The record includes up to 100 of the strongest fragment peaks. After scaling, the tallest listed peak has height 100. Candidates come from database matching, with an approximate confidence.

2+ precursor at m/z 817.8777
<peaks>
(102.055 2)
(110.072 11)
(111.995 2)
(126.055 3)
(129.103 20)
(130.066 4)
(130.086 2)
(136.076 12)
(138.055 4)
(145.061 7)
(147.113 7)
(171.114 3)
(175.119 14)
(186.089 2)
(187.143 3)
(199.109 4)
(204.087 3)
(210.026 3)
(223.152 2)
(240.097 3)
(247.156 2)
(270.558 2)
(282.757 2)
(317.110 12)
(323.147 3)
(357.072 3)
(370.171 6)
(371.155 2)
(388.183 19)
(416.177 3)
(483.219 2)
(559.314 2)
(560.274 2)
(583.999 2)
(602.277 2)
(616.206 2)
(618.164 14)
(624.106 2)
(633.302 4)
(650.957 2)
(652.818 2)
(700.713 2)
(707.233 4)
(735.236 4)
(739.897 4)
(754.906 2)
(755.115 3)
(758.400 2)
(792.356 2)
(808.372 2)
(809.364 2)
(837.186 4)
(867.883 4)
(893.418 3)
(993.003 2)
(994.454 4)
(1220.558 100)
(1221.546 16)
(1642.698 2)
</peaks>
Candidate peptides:
- SGNGVPETTQLSEC[+57.0215]R | 0.90
Mods: carbamidomethylation on C14
Theoretical neutral mass: 1633.7366 Da
Bond coverage: 6 of 14
Taxon: Trypanosoma brucei
Measured neutral mass: 1633.741 Da
Order taken from the database: S1-G2, N3-V5, P6-E7, Q10-C14
Fragment ions: 102.055 immonium E; 145.061 b2+; 175.119 y1+; 602.277 y10-NH3++; 792.356 y6+; 809.364 p-NH3++; 893.418 y7+; 994.454 y8+; 1220.558 y10+

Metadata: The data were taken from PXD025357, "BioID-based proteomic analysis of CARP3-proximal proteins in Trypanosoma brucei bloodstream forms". Derived from Trypanosoma brucei. Recorded for this sample: material: cells; time: bloodstream form. Protease: trypsin. The peptides were measured on Q Exactive. Note that fragments of known charge are reported as if singly charged.